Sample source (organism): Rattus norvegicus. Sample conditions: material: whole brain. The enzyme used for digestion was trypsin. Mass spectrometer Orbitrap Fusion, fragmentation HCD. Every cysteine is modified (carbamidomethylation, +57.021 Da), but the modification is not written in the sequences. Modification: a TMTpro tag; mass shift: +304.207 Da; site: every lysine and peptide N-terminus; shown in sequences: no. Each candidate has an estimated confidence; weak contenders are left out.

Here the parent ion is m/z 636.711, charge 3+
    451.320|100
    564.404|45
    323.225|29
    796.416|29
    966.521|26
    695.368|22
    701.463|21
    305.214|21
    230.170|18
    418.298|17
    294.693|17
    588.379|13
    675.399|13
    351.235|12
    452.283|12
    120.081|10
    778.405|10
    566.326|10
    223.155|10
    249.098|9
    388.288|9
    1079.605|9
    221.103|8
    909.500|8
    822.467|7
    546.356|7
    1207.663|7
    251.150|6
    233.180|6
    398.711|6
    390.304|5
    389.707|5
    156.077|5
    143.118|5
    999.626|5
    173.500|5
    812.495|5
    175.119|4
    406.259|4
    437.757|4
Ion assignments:
451.320  y1 +K
564.404  y2 +I
701.463  y3 +H
351.235  y3++
999.626  y6 +GLQ
452.283  b1 +F
566.326  b2 +N
695.368  b3 +E
796.416  b4 +T
909.500  b5 +I
966.521  b6 +G
1079.605  b7 +L
1207.663  b8 +Q
812.495  y4-NH3
778.405  b4-H2O
223.155  internal HI-CO
251.150  internal HI
120.081  imm(F)
305.214  intact tag
Top hit: FNETIGLQHIK
Estimated confidence: 99%
Could also be: n/a
Modified residues: only the fixed ones | Chemical formula: C75[13C]14H144N18[15N]4O23 | Monoisotopic mass: 1907.1126 Da | Intensity explained: 65% | Organism: Rattus norvegicus | Measured neutral mass: 1907.111 Da